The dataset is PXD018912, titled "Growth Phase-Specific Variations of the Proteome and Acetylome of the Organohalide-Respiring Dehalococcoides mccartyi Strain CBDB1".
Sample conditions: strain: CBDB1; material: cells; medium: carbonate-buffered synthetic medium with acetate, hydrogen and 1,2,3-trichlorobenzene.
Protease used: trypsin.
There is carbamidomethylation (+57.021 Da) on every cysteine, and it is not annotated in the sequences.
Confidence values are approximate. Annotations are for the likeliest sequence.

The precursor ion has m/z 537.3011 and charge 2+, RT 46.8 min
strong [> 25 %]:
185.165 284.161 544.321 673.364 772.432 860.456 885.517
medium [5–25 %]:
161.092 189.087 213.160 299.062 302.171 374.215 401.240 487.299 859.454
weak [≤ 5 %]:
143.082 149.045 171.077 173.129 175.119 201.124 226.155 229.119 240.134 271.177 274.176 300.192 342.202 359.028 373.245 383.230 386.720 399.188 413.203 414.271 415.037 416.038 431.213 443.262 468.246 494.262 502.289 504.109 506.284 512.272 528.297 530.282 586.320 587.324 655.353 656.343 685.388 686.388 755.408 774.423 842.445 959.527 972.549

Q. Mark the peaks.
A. a2 = 161.092; b2-H2O = 171.077; SI-CO internal = 173.129; y1 = 175.119; IV-CO internal = 185.165; b2 = 189.087; SI internal = 201.124; IV internal = 213.160; VE internal = 229.119; a3 = 274.176; b3-H2O = 284.161; SIV internal = 300.192; b3 = 302.171; IVE internal = 342.202; a4 = 373.245; y3 = 374.215; b4-H2O = 383.230; y7²⁺ = 386.720; b4 = 401.240; y8²⁺ = 443.262; y4 = 487.299; a5 = 502.289; b5-H2O = 512.272; precursor-H2O²⁺ = 528.297; b5 = 530.282; y5 = 544.321; y6-H2O = 655.353; y6-NH3 = 656.343; y6 = 673.364; y7-NH3 = 755.408; y7 = 772.432; y8 = 885.517; y9 = 972.549

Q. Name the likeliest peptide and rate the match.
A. TSIVEGLAQR
Match probability: 99%